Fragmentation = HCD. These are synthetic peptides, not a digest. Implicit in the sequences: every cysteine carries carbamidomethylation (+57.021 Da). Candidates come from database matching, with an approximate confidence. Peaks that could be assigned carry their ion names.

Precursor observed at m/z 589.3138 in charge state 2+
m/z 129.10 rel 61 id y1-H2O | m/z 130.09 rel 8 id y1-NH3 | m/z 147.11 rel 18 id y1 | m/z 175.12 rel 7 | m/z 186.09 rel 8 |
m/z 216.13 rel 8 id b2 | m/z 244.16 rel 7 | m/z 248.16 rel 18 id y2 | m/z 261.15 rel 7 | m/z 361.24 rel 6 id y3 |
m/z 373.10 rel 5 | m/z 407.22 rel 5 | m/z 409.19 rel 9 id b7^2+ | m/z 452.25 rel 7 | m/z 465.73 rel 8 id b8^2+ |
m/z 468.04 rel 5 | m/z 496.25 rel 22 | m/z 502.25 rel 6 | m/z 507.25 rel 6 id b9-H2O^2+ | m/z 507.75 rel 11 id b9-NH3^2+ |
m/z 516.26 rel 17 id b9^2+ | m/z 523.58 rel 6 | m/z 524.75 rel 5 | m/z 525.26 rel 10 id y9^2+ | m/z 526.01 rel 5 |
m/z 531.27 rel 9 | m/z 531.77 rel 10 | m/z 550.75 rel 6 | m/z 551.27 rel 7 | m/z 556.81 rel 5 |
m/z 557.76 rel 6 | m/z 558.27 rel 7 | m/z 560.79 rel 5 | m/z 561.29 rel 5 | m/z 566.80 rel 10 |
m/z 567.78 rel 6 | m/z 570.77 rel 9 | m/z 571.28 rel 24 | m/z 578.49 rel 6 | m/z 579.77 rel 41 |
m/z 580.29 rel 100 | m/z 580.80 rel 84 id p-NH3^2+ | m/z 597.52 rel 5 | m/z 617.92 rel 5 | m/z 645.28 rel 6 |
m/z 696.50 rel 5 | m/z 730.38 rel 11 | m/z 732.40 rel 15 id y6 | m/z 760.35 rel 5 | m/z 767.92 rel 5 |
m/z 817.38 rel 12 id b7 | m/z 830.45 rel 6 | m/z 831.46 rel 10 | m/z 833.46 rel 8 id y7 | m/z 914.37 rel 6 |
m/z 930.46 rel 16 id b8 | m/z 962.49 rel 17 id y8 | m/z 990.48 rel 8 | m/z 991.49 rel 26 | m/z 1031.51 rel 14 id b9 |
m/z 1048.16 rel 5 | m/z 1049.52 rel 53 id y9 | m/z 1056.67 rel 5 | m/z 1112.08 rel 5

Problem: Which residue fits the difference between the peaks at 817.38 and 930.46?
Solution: The difference is 113.08, which corresponds to leucine or isoleucine (L/I), residue mass 113.08.

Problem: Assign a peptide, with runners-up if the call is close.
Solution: KSETSFHLTK
Reliability: 99%
Competing matches: none found

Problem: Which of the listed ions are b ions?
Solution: b2, b7, b8 and b9.

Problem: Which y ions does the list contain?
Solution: y1, y2, y3, y6, y7, y8 and y9.

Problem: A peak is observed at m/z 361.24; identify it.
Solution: For m/z 361.24, the assignment is y3: the last 3 residues (LTK), charge 1+.

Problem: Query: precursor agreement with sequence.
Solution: Error in ppm: -0.7 (calculated m/z 589.3142).